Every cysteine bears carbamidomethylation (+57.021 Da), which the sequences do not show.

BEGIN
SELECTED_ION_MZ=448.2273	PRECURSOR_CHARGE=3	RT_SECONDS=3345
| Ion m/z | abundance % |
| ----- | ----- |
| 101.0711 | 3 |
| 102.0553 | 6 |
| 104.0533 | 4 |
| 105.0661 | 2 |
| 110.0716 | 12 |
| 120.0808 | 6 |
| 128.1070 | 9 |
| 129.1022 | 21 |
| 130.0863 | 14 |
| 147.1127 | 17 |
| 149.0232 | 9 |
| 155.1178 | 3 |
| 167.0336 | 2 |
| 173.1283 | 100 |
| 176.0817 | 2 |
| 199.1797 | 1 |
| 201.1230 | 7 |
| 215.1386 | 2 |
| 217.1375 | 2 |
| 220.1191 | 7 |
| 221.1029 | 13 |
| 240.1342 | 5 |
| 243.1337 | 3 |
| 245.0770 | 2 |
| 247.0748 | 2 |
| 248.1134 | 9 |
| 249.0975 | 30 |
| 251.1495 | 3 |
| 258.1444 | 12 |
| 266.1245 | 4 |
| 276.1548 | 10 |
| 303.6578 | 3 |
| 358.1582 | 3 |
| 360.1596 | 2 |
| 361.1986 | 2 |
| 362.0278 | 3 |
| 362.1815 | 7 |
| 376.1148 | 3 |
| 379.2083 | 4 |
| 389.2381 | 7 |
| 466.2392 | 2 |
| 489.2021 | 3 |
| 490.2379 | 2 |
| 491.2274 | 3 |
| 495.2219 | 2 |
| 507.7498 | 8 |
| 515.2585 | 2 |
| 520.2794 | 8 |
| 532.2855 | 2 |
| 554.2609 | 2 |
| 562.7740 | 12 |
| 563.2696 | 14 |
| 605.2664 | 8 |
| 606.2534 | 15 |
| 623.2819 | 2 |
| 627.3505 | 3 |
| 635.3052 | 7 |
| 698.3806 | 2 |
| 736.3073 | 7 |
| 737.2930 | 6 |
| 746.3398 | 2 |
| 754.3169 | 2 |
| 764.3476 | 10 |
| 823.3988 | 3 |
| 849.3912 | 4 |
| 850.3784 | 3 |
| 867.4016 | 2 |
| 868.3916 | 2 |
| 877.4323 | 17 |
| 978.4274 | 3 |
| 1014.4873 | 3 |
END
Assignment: SIQHLEDMLEK - near certain, 99%
PTMs: none
Monoisotopic mass: 1341.6599 Da
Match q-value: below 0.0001
Protein: Glutamate--tRNA ligase (gltX, Q8DVX9)
Taxon: Streptococcus mutans
Neutral mass: 1341.660 Da
Residues whose order the peaks leave open: S1-I2
Fragment annotation:
101.07,immonium Q
102.06,immonium E
104.05,immonium M
110.07,immonium H
129.10,y(1)-H2O+
130.09,y(1)-NH3+
147.11,y(1)+
173.13,a(2)+
201.12,b(2)+
215.14,internal LE-CO
243.13,internal LE
245.08,internal ED
247.07,internal DM
251.15,internal HL
258.14,y(2)-H2O+
266.12,internal QH
276.15,y(2)+
358.16,internal LED
360.16,internal DML
376.11,internal EDM
379.21,internal IQH
389.24,y(3)+
466.24,b(4)+
489.20,internal LEDM
495.22,internal HLED
507.75,y(8)++
520.28,y(4)+
562.77,y(9)-H2O++
563.27,y(9)-NH3++
635.31,y(5)+
746.34,y(6)-H2O+
764.35,y(6)+
823.40,b(7)+
877.43,y(7)+
1014.49,y(8)+

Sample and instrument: Taxon: Streptococcus mutans serotype C. Experimental condition: material: cytoplasmic membrane; medium: Terleckyj defined medium; genotype: wild type. Proteins were subjected to digestion with trypsin. Source instrument: Q Exactive HF.